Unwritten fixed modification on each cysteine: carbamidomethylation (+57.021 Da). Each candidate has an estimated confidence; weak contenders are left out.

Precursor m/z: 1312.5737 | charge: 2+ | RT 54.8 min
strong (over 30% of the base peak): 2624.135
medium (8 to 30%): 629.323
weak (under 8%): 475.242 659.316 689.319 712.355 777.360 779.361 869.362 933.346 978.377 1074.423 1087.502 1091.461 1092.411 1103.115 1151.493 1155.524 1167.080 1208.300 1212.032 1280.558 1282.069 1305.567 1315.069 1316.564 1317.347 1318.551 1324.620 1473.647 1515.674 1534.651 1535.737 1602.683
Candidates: {"TTDVTGNCELPEGVEM[+15.9949]VM[+15.9949]PGDNVK": 0.90}
Formula: C106H174N28O43S3 | Theoretical neutral mass: 2623.1452 Da | Precursor mass error: -4.7 ppm | Bond coverage: 6 of 23 | Neutral mass: 2623.133 Da
Identified fragments:
parent 2624.14
y6 629.32
b10 1091.46
b9 978.38
y10-CH4SO 1087.50
y4 475.24
y10 1151.49
b14 1473.65
y14-H2O 1515.67
b15 1602.68
y7-CH4SO 712.36
b10-NH3 1074.42

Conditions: For digestion, trypsin was used. Run on timsTOF Pro.